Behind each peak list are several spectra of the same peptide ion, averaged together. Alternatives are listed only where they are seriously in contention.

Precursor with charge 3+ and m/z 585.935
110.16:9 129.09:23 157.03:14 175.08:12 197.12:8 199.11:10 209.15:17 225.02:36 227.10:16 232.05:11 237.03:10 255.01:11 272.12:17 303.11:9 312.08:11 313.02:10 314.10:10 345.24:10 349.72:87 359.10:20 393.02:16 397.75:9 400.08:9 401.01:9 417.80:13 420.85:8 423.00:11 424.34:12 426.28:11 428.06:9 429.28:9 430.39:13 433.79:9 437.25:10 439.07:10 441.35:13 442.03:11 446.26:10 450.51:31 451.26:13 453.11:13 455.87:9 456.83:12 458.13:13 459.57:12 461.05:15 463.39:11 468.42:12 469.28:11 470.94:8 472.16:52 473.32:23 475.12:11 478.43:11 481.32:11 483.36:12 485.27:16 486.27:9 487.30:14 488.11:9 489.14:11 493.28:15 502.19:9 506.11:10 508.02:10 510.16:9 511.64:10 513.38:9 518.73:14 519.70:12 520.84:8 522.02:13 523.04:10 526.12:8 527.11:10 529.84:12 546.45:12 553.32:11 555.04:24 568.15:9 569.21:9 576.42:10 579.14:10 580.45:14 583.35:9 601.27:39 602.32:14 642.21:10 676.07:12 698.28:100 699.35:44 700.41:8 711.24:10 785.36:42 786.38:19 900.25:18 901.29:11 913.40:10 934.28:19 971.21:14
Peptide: SHSNESSNGASPEISPR
Estimated probability: 0.99
Competing matches: nothing close
Mods: none
Chemical formula: C69H110N24O30
Monoisotopic mass: 1754.7820 Da
Share of listed intensity explained: 39%
Backbone bonds with an ion: 13 of 16
Residues whose order the peaks leave open: S1-H2, N4-E5, S7-N8
Peak labels: 157.03 [y1-H2O+ or b3++] | 175.08 [y1+] | 225.02 [b2+] | 272.12 [y2+] | 312.08 [b3+] | 349.72 [y6++] | 359.10 [y3+] | 450.51 [b9++] | 472.16 [y4+] | 529.84 [b11++] | 555.04 [b5+] | 601.27 [y5+] | 602.32 [y5+ isotope] | 642.21 [b6+] | 698.28 [y6+] | 785.36 [y7+] | 786.38 [y7+ isotope] | 900.25 [b9+] | 901.29 [b9+ isotope] | 913.40 [y9+] | 971.21 [b10+]

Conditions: The sample analysed here came from Zea mays. Ions fragmented via HCD. Expect fragment mass errors of up to 0.5 m/z.